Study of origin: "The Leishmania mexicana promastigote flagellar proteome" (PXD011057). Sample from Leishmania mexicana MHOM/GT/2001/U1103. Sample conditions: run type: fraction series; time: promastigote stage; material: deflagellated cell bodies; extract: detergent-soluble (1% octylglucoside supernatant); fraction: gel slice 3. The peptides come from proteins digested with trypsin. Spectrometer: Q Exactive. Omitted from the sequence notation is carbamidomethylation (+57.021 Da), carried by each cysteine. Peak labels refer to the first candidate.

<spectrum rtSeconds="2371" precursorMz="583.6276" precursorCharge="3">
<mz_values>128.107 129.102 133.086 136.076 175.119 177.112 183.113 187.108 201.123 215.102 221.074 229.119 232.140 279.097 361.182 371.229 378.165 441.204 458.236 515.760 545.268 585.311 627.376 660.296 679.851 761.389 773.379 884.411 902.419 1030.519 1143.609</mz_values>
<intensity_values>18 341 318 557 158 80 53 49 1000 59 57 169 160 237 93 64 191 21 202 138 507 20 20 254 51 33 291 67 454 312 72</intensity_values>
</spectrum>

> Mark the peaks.
y1+ +R 175.119 | y2+ +G 232.140 | y3+ +E 361.182 | y4+ +P 458.236 | y5+ +S 545.268 | y6+ +D 660.296 | y7+ +L 773.379 | y8+ +E 902.419 | y9+ +K 1030.519 | y9++ 515.760 | y10+ +I 1143.609 | b2+ +DL 229.119 | y4-NH3+ 441.204 | y8-H2O+ 884.411 | a2+ 201.123 | internal DV-CO 187.108 | internal DV 215.102 | internal YD 279.097 | internal IKE 371.229 | internal YDV 378.165 | imm(Y) 136.076

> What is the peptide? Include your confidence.
DLYDVIKELDSPEGR
Conf.: 99%
Alternatives: none close

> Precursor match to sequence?
The m/z should be 583.6282 in theory, so the error is -1.1 ppm.